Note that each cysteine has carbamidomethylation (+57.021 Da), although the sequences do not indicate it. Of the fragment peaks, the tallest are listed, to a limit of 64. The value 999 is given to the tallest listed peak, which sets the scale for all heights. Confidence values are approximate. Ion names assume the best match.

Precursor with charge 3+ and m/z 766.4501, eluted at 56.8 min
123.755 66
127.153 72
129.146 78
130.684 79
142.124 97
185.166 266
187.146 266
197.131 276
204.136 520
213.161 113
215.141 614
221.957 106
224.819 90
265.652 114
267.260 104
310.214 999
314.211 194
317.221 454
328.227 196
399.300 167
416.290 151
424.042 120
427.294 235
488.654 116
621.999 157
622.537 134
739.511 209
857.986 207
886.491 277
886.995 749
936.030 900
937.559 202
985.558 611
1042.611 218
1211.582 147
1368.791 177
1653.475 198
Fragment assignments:
204.136  y2
317.221  y3
416.290  y4
739.511  y7
857.986  y16(2+)
886.491  y17(2+)
936.030  y18(2+)
985.558  y19(2+)
215.141  b2
328.227  b3
427.294  b4
197.131  b2-18
310.214  b3-18
187.146  a2
399.300  a4
185.166  internal-LV-28
213.161  internal-LV
314.211  internal-TLV
Best match: ITLVVGTNMDGSEKLPLLVIGK - strong
Mods: none
Molecular formula: C103H181N25O31S
Calculated mass: 2296.3076 Da
Bond coverage: 9 of 21
Source protein: Tigger transposable element-derived protein 4 (TIGD4, Q8IY51)
Taxon: Homo sapiens
Precursor neutral mass: 2296.328 Da

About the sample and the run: Sample from Homo sapiens. Digested with trypsin. Acquired with HCD fragmentation.